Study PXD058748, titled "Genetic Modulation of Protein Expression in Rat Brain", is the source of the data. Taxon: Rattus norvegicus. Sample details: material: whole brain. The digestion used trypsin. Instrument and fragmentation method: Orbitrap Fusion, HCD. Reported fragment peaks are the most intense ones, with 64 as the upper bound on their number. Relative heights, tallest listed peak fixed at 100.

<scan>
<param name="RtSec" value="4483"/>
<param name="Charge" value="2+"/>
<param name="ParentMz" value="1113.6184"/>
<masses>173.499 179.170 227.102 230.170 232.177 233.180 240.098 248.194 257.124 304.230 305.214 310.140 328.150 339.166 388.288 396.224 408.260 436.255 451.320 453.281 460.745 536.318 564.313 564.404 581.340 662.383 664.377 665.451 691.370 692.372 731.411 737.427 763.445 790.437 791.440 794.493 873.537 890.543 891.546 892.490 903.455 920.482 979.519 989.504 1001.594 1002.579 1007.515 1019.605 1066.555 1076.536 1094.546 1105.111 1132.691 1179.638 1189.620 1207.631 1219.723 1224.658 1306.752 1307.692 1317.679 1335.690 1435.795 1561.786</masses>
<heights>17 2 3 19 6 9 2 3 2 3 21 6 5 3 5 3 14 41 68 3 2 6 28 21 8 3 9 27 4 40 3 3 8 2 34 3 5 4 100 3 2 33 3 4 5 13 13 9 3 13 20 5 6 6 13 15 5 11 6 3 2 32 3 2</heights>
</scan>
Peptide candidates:
#1 [TMTpro]-MQQVESSLQPETLK[TMTpro]: 99%
Formula: C84[13C]14H166N20[15N]4O31S | Error: -0.0 ppm | Intensity explained: 85% | Cleavages seen: 13 of 13 | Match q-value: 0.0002 | Order taken from the database: none
Annotated peaks: 451.32 -> y1, 564.40 -> y2, 665.45 -> y3, 794.49 -> y4, 891.55 -> y5, 1019.61 -> y6, 1132.69 -> y7, 1219.72 -> y8, 1306.75 -> y9, 1435.80 -> y10, 436.26 -> b1, 564.31 -> b2, 692.37 -> b3, 791.44 -> b4, 920.48 -> b5, 1007.52 -> b6, 1094.55 -> b7, 1207.63 -> b8, 1335.69 -> b9, 1561.79 -> b11, 873.54 -> y5-H2O, 1001.59 -> y6-H2O, 1002.58 -> y6-NH3, 903.46 -> b5-NH3, 989.50 -> b6-H2O, 1076.54 -> b7-H2O, 1189.62 -> b8-H2O, 1317.68 -> b9-H2O, 408.26 -> a1, 536.32 -> a2, 664.38 -> a3, 763.45 -> a4, 892.49 -> a5, 979.52 -> a6, 1066.56 -> a7, 1179.64 -> a8, 1307.69 -> a9, 1105.11 -> precursor-NH3++, 227.10 -> internal-PE, 257.12 -> internal-QQ, 310.14 -> internal-PET-H2O, 328.15 -> internal-PET, 305.21 -> whole tag